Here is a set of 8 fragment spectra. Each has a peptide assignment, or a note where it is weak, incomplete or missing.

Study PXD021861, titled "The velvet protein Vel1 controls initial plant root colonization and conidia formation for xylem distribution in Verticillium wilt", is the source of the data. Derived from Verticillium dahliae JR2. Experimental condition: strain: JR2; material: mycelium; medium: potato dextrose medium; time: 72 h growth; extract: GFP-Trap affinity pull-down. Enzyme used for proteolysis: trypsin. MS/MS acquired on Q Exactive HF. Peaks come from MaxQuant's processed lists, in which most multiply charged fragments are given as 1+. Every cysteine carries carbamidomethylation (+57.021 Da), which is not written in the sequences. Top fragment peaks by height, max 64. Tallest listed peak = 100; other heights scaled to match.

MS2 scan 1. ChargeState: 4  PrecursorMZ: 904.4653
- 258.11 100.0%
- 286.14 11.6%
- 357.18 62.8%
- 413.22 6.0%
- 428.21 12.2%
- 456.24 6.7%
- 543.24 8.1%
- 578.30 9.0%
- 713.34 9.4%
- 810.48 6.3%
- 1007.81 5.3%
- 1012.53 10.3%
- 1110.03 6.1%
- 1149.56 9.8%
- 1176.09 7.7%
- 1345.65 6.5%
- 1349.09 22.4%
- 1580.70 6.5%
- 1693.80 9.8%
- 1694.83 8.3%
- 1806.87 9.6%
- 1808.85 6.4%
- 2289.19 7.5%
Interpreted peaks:
b3 258.11
internal VAD 286.14
b4 357.18
b5 428.21
b6 543.24
y5 578.30
b8 713.34
y9 1012.53
y10 1149.56
y25++ 1345.65
y14 1580.70
y15 1693.80
y16 1806.87
Match: [Acetyl]-SGAVADLGLVGLAVMGQNIILNMADHGYTIAAFNR
Match probability: 0.90
Calculated mass: 3613.8385 Da

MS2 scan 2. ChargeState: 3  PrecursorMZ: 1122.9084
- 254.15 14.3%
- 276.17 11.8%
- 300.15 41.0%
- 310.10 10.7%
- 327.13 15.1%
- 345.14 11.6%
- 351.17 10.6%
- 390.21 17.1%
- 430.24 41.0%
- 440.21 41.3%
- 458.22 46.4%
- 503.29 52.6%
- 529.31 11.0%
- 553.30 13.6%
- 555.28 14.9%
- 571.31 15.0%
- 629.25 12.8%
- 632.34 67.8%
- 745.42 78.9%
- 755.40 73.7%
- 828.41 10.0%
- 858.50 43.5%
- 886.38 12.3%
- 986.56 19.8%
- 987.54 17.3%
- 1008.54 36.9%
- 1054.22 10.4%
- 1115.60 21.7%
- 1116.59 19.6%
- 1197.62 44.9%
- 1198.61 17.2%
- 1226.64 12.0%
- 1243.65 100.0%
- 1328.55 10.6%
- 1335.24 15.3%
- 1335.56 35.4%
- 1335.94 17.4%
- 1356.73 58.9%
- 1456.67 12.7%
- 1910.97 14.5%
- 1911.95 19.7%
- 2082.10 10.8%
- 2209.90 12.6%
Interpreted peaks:
y2 276.17
b3 300.15
internal ETN-H2O 327.13
internal ETN 345.14
y3 390.21
b5-H2O 440.21
b5 458.22
y4 503.29
b6-H2O 553.30
b6 571.31
internal PWSEE 629.25
y5 632.34
y6 745.42
y7 858.50
y8 986.56
y9 1115.60
y10-NH3 1226.64
y10 1243.65
y11 1356.73
b14 1456.67
Match: GELSAIPWSEEGLSPETNIIQEQLIELNTR
Match probability: 0.90
Calculated mass: 3365.6991 Da

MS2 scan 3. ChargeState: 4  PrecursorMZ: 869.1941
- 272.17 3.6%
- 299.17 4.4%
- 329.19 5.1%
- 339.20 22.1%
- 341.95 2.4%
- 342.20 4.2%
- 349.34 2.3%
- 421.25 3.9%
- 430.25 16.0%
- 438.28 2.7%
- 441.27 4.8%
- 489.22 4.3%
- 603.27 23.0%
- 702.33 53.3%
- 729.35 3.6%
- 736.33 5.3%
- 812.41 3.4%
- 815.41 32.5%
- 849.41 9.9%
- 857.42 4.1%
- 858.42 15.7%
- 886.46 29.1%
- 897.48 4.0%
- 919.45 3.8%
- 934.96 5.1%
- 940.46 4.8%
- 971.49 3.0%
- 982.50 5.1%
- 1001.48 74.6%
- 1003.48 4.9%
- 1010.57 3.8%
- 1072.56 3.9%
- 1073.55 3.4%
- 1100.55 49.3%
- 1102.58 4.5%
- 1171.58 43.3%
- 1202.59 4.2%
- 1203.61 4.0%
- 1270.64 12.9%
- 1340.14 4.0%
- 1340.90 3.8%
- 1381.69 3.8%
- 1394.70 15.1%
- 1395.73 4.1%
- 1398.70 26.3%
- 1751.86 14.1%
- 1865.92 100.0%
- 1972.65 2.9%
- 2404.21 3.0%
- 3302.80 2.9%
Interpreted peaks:
y2 272.17
internal QVA 299.17
y3 329.19
internal PIQ 339.20
b4 421.25
y4 489.22
y5 603.27
y6 702.33
b14++ 812.41
y7 815.41
y8 886.46
b8 897.48
y9 1001.48
b9 1010.57
y10 1100.55
b19++ 1102.58
y11 1171.58
y12 1270.64
y13-NH3 1381.69
y13 1398.70
b15 1751.86
b16 1865.92
Match: IVAHSFEIIHLM[Oxidation]TDQNPIQVAVDAIVNCGPR
Match probability: 0.98
Calculated mass: 3472.7595 Da

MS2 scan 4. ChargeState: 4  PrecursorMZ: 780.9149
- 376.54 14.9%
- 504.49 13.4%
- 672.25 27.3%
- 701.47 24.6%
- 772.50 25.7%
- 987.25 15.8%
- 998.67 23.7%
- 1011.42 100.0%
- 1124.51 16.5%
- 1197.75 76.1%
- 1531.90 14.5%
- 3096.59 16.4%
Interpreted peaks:
b6 672.25
y6 701.47
y7 772.50
y9 998.67
b9 1011.42
b10 1124.51
y12 1197.75
Match: NPTDEDPIEILAAEDGSGVGAALIAALTLKR
Match probability: 0.60

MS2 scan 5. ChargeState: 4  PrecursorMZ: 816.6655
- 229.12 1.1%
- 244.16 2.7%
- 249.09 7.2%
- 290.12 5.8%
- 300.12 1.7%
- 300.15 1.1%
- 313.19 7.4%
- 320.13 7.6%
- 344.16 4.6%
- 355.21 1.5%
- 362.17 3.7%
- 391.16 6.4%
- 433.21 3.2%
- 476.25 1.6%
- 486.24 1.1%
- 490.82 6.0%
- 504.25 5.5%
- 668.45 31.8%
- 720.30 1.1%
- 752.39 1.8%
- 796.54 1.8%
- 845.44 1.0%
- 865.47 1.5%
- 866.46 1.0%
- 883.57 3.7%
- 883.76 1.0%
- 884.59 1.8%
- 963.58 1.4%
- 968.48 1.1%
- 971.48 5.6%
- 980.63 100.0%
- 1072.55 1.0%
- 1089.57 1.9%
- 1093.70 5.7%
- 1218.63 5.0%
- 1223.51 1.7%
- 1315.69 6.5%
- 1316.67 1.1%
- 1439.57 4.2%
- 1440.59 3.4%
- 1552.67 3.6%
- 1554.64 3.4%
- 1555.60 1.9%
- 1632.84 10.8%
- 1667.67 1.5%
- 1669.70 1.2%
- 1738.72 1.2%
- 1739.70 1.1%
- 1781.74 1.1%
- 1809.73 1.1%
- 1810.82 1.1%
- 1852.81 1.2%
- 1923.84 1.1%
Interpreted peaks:
internal ID 229.12
internal TM[Oxidation] 249.09
internal M[Oxidation]AA 290.12
internal AID 300.15
internal PSK 313.19
internal TM[Oxidation]A 320.13
b3-H2O 344.16
internal PTR 355.21
b3 362.17
internal TM[Oxidation]AA 391.16
b4 433.21
a5 476.25
b5-H2O 486.24
y9++ 490.82
b5 504.25
y6 668.45
y7 796.54
b9-CH4SO 866.46
y8 883.57
y9-NH3 963.58
y9 980.63
y10 1093.70
Match: ITM[Oxidation]AAIDPTRPEGPEDEDSEIPSKPLAVLR
Match probability: 0.90
Calculated mass: 3262.6391 Da

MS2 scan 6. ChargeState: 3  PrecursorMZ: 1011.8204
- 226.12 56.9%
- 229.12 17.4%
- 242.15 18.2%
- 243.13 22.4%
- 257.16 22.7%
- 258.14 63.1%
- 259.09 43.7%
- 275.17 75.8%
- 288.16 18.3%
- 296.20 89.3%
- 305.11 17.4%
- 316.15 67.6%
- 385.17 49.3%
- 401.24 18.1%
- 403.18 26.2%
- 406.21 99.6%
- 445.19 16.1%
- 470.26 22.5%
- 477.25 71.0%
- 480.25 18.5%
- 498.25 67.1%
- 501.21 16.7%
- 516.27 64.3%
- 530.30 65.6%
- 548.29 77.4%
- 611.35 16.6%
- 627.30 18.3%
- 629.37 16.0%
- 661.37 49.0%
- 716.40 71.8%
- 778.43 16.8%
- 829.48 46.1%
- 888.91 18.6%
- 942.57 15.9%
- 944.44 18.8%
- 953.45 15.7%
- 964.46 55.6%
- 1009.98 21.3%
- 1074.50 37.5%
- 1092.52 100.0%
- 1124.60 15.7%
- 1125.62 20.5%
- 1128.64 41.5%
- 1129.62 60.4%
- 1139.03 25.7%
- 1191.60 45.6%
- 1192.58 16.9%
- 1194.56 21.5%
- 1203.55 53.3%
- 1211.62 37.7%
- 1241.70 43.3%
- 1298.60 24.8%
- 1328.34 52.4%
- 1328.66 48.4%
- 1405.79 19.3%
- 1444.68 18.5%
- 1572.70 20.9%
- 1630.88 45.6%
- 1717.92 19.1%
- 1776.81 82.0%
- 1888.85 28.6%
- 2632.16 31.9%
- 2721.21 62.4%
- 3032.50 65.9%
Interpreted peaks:
internal DL 229.12
internal IQ 242.15
internal LE 243.13
y2-H2O 257.16
y2-NH3 258.14
internal EE 259.09
y2 275.17
internal SLS 288.16
b3-H2O 296.20
internal LSD 316.15
b4 401.24
internal SLSD 403.18
y3 406.21
internal SDLE 445.19
y4 477.25
b5-H2O 498.25
internal LEEE 501.21
b5 516.27
y5 548.29
b6-H2O 611.35
y6 661.37
y16++ 888.91
y17-NH3++ 944.44
y9 964.46
y10 1092.52
y11 1191.60
y21-NH3++ 1194.56
y12 1328.66
b13-NH3 1444.68
y16 1776.81
Match: ISLSDLEEEIQGFEDHVQSTDIAAMQK
Match probability: 0.90
Calculated mass: 3032.4285 Da

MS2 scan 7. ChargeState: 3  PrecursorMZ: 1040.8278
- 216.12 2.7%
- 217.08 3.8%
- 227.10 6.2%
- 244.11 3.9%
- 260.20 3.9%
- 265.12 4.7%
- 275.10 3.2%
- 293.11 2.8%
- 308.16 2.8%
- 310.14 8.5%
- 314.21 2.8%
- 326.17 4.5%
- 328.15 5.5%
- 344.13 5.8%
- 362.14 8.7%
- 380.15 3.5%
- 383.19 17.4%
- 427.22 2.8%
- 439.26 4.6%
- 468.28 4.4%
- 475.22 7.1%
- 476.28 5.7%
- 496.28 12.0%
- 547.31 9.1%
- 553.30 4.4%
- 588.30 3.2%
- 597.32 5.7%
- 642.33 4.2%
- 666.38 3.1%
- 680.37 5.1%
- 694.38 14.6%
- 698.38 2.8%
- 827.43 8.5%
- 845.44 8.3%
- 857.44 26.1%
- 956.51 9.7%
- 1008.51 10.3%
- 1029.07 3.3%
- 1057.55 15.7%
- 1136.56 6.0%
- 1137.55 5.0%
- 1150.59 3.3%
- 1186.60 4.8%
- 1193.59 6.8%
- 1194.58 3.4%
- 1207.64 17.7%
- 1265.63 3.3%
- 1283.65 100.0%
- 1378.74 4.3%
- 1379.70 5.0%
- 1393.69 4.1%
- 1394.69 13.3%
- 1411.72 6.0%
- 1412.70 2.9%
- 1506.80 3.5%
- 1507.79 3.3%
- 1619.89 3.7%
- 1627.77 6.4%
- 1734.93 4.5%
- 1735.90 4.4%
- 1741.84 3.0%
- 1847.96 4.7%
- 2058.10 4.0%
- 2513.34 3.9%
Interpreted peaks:
internal GW-CO 216.12
internal SE 217.08
internal PE 227.10
internal GW 244.11
y2 260.20
b3-H2O 308.16
internal PET-H2O 310.14
b3 326.17
internal PET 328.15
b4 383.19
internal PETV 427.22
a5 468.28
b5 496.28
y5 547.31
b6 597.32
y11++ 642.33
b7-H2O 680.37
y6 694.38
b7 698.38
b8-H2O 827.43
b8 845.44
y7 857.44
y8 956.51
b9 1008.51
y9 1057.55
b10 1136.56
y10 1186.60
b11 1193.59
y11-H2O 1265.63
y11 1283.65
y12-H2O 1393.69
y12-NH3 1394.69
y12 1411.72
y14 1627.77
y15 1741.84
Match: DPIGITTFYQGWNSEQPETVYFASELK
Match probability: 0.99
Calculated mass: 3119.4764 Da

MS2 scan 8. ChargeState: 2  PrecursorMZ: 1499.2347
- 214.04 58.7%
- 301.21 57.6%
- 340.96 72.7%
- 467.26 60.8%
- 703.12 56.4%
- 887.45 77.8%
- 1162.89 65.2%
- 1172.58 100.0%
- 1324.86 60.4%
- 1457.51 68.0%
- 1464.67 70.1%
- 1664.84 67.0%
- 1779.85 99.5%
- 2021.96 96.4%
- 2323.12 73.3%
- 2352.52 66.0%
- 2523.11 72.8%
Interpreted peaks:
y7 887.45
y10 1172.58
y12 1464.67
y14 1664.84
y15 1779.85
y17 2021.96
y20 2323.12
Match: TLSSSAQTSIEIDSLYEGIDFYTSITR
Match probability: 0.90
Calculated mass: 2996.4502 Da